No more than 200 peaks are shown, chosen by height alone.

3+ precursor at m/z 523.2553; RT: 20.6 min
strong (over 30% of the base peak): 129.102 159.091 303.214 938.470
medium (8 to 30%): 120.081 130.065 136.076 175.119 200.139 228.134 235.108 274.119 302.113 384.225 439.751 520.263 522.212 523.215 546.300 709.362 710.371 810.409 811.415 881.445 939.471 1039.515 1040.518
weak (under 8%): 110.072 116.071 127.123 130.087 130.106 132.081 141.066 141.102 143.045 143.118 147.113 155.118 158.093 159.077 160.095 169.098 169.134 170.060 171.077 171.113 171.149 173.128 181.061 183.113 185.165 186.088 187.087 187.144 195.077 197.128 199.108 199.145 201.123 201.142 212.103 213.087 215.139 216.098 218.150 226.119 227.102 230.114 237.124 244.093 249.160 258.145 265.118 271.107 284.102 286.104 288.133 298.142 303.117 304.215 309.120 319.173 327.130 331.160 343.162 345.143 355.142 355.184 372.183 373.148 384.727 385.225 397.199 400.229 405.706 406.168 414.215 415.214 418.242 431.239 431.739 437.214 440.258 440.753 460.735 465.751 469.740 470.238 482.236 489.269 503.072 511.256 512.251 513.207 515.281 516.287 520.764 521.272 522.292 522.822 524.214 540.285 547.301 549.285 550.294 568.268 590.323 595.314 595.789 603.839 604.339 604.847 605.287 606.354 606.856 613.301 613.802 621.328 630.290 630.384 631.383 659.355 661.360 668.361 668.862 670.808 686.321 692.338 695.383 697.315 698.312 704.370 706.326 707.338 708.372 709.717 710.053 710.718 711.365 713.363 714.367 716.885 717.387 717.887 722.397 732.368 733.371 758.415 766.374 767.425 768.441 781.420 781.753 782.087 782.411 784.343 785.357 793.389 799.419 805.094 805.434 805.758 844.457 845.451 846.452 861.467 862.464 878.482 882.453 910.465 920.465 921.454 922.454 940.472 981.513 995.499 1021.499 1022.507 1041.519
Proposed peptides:
1. (+57.02)-VADWTGATYQDKR - 85%
Modified residues: carbamidomethylation on the N-terminus
Calculated monoisotopic mass: 1566.7427 Da
Precursor mass error: +0.9 ppm
Backbone bonds with an ion: 12 of 12
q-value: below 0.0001
Protein match: Eukaryotic translation initiation factor 3 subunit D (EIF3D, O15371)
Position in protein: 42-54
Protein's organism: Homo sapiens
Observed mass: 1566.744 Da
Stretches of unproven order: none
Fragment assignments:
m/z 129.102: a1
m/z 130.106: a1 isotope
m/z 136.076: immonium Y
m/z 141.066: internal TG-18
m/z 158.093: y1-17
m/z 159.077: internal TG
m/z 159.091: immonium W
m/z 160.095: immonium W isotope
m/z 175.119: y1
m/z 200.139: a2
m/z 201.142: a2 isotope
m/z 212.103: internal TGA-18
m/z 216.098: internal QD-28
m/z 228.134: b2
m/z 230.114: internal TGA
m/z 237.124: internal TY-28
m/z 244.093: internal QD
m/z 265.118: internal TY
m/z 274.119: internal DW-28
m/z 288.133: internal WT
m/z 302.113: internal DW
m/z 303.117: internal DW isotope
m/z 303.214: y2
m/z 304.215: y2 isotope
m/z 331.160: internal TGAT
m/z 343.162: b3
m/z 355.184: y5^2
m/z 373.148: internal ADW
m/z 397.199: y6-17^2
m/z 400.229: y3-18
m/z 405.706: y6^2
m/z 418.242: y3
m/z 460.735: y8-18^2
m/z 469.740: y8^2
m/z 470.238: y8^2 isotope
m/z 511.256: y9-18^2
m/z 520.263: y9^2
m/z 520.764: y9^2 isotope
m/z 546.300: y4
m/z 547.301: y4 isotope
m/z 613.301: y10^2
m/z 613.802: y10^2 isotope
m/z 630.290: b5
m/z 670.808: y11^2
m/z 692.338: y5-17
m/z 697.315: b12^2
m/z 706.326: y12^2
m/z 709.362: y5
m/z 710.371: y5 isotope
m/z 793.389: y6-17
m/z 810.409: y6
m/z 811.415: y6 isotope
m/z 881.445: y7
m/z 882.453: y7 isotope
m/z 920.465: y8-18
m/z 938.470: y8
m/z 939.471: y8 isotope
m/z 940.472: y8 2nd isotope
m/z 1021.499: y9-18
m/z 1022.507: y9-18 isotope
m/z 1039.515: y9
m/z 1040.518: y9 isotope
m/z 1041.519: y9 2nd isotope

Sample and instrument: Sample from Homo sapiens. Digestion protease: trypsin. Spectra were recorded on Q Exactive HF using HCD fragmentation.